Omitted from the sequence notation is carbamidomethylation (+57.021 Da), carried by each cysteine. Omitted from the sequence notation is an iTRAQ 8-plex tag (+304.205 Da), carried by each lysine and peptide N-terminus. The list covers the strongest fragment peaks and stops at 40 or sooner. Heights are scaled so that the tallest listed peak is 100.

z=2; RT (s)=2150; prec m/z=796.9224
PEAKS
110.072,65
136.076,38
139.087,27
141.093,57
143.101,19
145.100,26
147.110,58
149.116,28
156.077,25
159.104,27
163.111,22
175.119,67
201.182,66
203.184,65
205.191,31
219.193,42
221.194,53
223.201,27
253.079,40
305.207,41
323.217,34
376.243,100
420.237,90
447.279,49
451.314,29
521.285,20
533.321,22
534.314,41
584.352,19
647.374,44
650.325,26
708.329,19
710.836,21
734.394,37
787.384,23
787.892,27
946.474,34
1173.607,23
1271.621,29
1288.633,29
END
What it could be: {"DLNPDVNAFQR": 0.99}
Elemental formula: C62[13C]7H109N20[15N]O22
Theoretical neutral mass: 1591.8261 Da
Error: +2.6 ppm
Intensity explained: 22%
Order not shown by the fragments: P4-D5, V6-N7, A8-Q10
Assignments: [(175.119, "y1"), (420.237, "b1"), (521.285, "y4"), (533.321, "b2"), (647.374, "b3"), (734.394, "y6"), (946.474, "y8"), (1173.607, "y10")]

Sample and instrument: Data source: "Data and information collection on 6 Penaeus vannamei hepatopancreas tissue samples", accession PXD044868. The sample comes from Penaeus vannamei. The enzyme used for digestion was trypsin. Instrument = Q Exactive HF.